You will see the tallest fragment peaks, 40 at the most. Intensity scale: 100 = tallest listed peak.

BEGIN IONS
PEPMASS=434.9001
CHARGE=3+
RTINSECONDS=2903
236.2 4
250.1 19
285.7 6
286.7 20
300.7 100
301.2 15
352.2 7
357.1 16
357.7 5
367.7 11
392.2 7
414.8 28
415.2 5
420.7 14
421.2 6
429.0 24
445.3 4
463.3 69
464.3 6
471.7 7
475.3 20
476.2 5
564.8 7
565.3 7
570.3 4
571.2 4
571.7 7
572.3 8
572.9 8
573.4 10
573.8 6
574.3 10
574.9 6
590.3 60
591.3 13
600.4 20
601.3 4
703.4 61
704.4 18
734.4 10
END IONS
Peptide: [TMTpro]-SAHLDNWR
Estimated confidence: secure
Bonds covered: 7 of 7 | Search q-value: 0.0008 | Precursor neutral mass: 1301.678 Da | Order taken from the database: none
Fragment ions:
y4-H2O²⁺ 286.7
b3²⁺ 300.7
y5²⁺ 352.2
b4²⁺ 357.1
b1 392.2
b5²⁺ 414.8
y6²⁺ 420.7
precursor-H2O³⁺ 429.0
b2-H2O 445.3
b2 463.3
b2 isotope 464.3
b6²⁺ 471.7
y3 475.3
y3 isotope 476.2
b7²⁺ 564.8
a3 572.3
y4 590.3
y4 isotope 591.3
b3 600.4
b3 isotope 601.3
y5 703.4
y5 isotope 704.4

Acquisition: The sample was obtained from Streptomyces formicae. Sample details: material: whole-cell biomass; medium: SFM agar; time: 5 days growth. The digest was prepared with trypsin. Instrument used: Orbitrap Eclipse. Fragmentation used: CID. Low-resolution MS/MS; allow 0.5 m/z on fragment masses.